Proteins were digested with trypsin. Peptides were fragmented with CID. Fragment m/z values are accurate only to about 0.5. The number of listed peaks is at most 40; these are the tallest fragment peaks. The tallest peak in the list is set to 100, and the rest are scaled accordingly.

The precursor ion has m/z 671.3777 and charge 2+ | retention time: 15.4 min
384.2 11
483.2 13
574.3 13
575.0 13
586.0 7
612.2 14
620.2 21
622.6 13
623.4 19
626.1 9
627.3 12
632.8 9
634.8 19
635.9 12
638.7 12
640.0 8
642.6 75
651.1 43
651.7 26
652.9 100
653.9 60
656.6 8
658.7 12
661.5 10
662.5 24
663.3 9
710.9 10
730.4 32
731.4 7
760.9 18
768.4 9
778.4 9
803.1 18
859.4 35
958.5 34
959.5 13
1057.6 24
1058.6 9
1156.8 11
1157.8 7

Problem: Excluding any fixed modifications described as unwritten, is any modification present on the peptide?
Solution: No, nothing to report.

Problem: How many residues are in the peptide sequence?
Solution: The peptide is 13 residues long.

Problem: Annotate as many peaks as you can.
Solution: y5 at 574.3, y7 +GV at 730.4, y8 +E at 859.4, y9 +V at 958.5, y10 +V at 1057.6, y12(2+) +KV at 642.6, b4 at 384.2, b5 +V at 483.2, b6 +E at 612.2, b8 +GV at 768.4, p-18(2+) at 662.5, y7 iso1 at 731.4, y9 iso1 at 959.5, y10 iso1 at 1058.6

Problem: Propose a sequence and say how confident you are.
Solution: GKVVVEGVNQGQK
How sure: secure
Lower-ranked matches: -

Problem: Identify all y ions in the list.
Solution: y5, y7, y8, y9, y10 and y12.

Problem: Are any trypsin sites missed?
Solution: Count: 1. Location: after K2.